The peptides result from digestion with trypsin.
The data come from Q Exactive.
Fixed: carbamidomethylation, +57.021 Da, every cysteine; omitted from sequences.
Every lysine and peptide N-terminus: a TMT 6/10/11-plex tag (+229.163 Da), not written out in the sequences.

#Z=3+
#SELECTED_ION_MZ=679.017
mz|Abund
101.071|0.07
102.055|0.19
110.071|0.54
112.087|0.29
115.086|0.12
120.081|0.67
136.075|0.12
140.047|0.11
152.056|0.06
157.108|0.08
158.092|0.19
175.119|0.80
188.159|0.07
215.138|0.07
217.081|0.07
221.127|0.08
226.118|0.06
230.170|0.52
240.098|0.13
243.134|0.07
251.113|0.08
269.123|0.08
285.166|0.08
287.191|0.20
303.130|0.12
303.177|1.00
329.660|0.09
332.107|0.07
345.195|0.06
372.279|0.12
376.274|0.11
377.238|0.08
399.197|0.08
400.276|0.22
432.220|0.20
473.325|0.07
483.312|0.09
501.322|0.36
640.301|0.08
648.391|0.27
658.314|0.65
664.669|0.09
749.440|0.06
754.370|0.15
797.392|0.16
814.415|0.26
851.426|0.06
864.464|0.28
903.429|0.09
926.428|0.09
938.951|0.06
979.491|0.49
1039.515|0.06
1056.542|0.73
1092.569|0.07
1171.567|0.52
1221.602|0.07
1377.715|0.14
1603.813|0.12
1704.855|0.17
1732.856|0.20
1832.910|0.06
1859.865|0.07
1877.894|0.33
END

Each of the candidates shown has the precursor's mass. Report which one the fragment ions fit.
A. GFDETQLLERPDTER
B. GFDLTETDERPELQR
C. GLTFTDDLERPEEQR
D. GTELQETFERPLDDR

Answer: C
How many b and y ions match? 2 for A, 4 for B, 19 for C and 2 for D.

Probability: 99%
Annotation: 101.071 = imm Q, 102.055 = imm E, 112.087 = imm R-NH3, 120.081 = imm F, 157.108 = y1-H2O, 158.092 = y1-NH3, 175.119 = y1, 215.138 = LT internal, 217.081 = TD internal, 230.170 = whole tag, 243.134 = LE internal, 285.166 = y2-H2O, 287.191 = b1, 303.177 = y2, 329.660 = y5^2+, 332.107 = TDD internal, 372.279 = a2, 399.197 = y6-NH3^2+, 400.276 = b2, 432.220 = y3, 473.325 = a3, 483.312 = b3-H2O, 501.322 = b3, 640.301 = y5-H2O, 648.391 = b4, 658.314 = y5, 749.440 = b5, 797.392 = y6-NH3, 814.415 = y6, 864.464 = b6, 926.428 = y7-NH3, 979.491 = b7, 1039.515 = y8-NH3, 1056.542 = y8, 1092.569 = b8, 1171.567 = y9, 1377.715 = b10, 1603.813 = b12, 1704.855 = a13, 1732.856 = b13